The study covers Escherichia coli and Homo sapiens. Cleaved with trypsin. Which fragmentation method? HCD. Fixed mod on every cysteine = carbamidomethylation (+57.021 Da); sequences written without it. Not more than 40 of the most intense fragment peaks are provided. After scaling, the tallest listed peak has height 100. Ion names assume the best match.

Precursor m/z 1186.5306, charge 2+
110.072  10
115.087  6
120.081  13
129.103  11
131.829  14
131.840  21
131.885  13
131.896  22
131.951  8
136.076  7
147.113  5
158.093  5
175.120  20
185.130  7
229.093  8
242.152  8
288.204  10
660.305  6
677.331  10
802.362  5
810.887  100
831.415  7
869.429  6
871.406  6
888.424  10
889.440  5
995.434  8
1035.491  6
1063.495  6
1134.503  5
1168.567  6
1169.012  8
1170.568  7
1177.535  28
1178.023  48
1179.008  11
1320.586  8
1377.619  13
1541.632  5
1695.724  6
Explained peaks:
120.081: imm. F
158.093: y1-NH3+
175.120: y1+
229.093: b3+
660.305: y6-NH3+
677.331: y6+
802.362: y17-NH3++
810.887: y17++
831.415: y8+
871.406: y9-NH3+
888.424: y9+
995.434: b10+
1035.491: y10+
1063.495: y22-H2O++
1177.535: p-H2O++
1178.023: p-NH3++
1320.586: y14+
1377.619: y15+
1541.632: b17+
1695.724: b19+
Matches:
1. GGNFGFGDSRGGGGNFGPGPGSNFR (confidence 0.90)
PTMs: none
Chemical formula: C102H142N34O33
Mass error: -0.5 ppm
Bond coverage: 9 of 24
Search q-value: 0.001
From protein: Heterogeneous nuclear ribonucleoproteins A2/B1 (HNRNPA2B1, P22626)
Position in protein: 204-228